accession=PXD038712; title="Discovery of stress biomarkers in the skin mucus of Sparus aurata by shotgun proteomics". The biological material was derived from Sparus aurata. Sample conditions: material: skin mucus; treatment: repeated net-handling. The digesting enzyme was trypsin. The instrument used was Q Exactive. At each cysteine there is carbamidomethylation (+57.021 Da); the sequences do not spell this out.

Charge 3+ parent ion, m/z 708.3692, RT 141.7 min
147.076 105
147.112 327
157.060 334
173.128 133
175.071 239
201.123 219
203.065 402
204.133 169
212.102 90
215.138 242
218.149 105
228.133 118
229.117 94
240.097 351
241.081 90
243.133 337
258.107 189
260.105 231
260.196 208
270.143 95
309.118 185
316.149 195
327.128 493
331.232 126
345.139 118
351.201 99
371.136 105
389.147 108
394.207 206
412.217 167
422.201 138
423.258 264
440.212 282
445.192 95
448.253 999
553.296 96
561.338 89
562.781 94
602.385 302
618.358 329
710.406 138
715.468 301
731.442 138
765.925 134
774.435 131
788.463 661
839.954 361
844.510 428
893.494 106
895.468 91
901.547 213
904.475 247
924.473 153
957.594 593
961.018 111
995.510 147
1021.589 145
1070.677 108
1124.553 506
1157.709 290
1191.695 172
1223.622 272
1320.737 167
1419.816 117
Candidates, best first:
1) SDLEMQVEGLKEELVYLK - very high, 99%
Elemental formula: C94H155N21O32S; Intensity explained: 27%; Species: Sparus aurata; Precursor neutral mass: 2122.086 Da; Residues the ladder does not order: S1-D2, G9-L10, E12-V15
Assignments:
147.076 105 unassigned
147.112 327 y1
157.060 334 unassigned
173.128 133 unassigned
175.071 239 a2
201.123 219 unassigned
203.065 402 b2
204.133 169 unassigned
212.102 90 unassigned
215.138 242 unassigned
218.149 105 unassigned
228.133 118 unassigned
229.117 94 unassigned
240.097 351 unassigned
241.081 90 unassigned
243.133 337 unassigned
258.107 189 unassigned
260.105 231 unassigned
260.196 208 y2
270.143 95 unassigned
309.118 185 unassigned
316.149 195 b3
327.128 493 unassigned
331.232 126 unassigned
345.139 118 unassigned
351.201 99 unassigned
371.136 105 int(EMQ-H2O)
389.147 108 int(EMQ)
394.207 206 unassigned
412.217 167 unassigned
422.201 138 unassigned
423.258 264 y3
440.212 282 unassigned
445.192 95 b4
448.253 999 unassigned
553.296 96 unassigned
561.338 89 unassigned
562.781 94 unassigned
602.385 302 unassigned
618.358 329 unassigned
710.406 138 y12++
715.468 301 unassigned
731.442 138 unassigned
765.925 134 y13-NH3++
774.435 131 y13++
788.463 661 unassigned
839.954 361 y14++
844.510 428 unassigned
893.494 106 y7
895.468 91 y15-H2O++
901.547 213 unassigned
904.475 247 y15++
924.473 153 unassigned
957.594 593 unassigned
961.018 111 y16++
995.510 147 unassigned
1021.589 145 y8
1070.677 108 unassigned
1124.553 506 unassigned
1157.709 290 unassigned
1191.695 172 y10
1223.622 272 unassigned
1320.737 167 y11
1419.816 117 y12
Probably mixed in: KLPNDINEAEVIGLGLPFGK/3 at m/z 708.73, with 204.13 y2 | 351.20 y3 | 448.25 y4 | 561.34 y5 | 618.36 y6 | 731.44 y7 | 788.46 y8 | 901.55 y9 | 924.47 b8 | 995.51 b9 | 1124.55 b10 | 1223.62 b11